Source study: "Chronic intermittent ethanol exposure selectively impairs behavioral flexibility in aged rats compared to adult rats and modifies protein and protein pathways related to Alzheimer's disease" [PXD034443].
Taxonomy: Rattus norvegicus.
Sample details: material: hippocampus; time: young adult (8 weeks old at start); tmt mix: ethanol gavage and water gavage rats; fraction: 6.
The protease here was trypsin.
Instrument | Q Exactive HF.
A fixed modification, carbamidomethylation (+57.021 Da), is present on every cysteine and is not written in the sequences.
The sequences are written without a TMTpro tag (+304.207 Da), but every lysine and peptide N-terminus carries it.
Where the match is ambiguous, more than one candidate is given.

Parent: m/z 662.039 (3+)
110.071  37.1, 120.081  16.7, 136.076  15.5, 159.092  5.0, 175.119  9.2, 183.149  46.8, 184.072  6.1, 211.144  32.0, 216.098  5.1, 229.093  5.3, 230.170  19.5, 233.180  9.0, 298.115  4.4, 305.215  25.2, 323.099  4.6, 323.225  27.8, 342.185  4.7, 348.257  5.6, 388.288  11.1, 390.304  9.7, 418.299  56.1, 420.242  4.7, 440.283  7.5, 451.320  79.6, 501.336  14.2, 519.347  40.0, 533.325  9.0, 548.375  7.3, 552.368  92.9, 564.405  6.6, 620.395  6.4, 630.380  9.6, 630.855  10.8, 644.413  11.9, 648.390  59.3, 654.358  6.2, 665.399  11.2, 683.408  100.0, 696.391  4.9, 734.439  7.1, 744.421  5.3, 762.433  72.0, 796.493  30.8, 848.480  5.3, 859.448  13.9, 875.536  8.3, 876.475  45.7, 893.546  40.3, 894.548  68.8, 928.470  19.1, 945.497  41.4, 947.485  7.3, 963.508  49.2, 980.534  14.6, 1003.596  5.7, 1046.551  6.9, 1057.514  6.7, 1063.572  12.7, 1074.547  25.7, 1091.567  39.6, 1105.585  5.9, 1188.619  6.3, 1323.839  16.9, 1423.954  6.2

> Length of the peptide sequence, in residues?
The peptide has 12 residues.

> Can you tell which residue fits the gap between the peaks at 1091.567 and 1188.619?
Observed difference: 97.052. Matching residue: proline (P). Residue mass: 97.053.

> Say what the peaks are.
  451.320 y1 +K
  552.368 y2 +T
  683.408 y3 +M
  796.493 y4 +L
  893.546 y5 +P
  418.299 b1 +L
  519.347 b2 +T
  648.390 b3 +E
  762.433 b4 +N
  876.475 b5 +N
  963.508 b6 +S
  1091.567 b7 +Q
  1188.619 b8 +P
  665.399 y3-H2O
  875.536 y5-H2O
  1003.596 y6-H2O
  501.336 b2-H2O
  630.380 b3-H2O
  744.421 b4-H2O
  859.448 b5-NH3
  945.497 b6-H2O
  1074.547 b7-NH3
  390.304 a1
  620.395 a3
  734.439 a4
  848.480 a5
  1063.572 a7
  183.149 internal-PL-CO
  211.144 internal-PL
  216.098 internal-SQ
  229.093 internal-NN
  342.185 internal-PLM
  305.215 intact tag

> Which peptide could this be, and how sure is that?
{"LTENNSQPLMTK": "99%"}

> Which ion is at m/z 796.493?
The signal at m/z 796.493 is annotated y4: the last 4 residues (LMTK), charge 1+.

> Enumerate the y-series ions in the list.
y1, y2, y3, y4 and y5.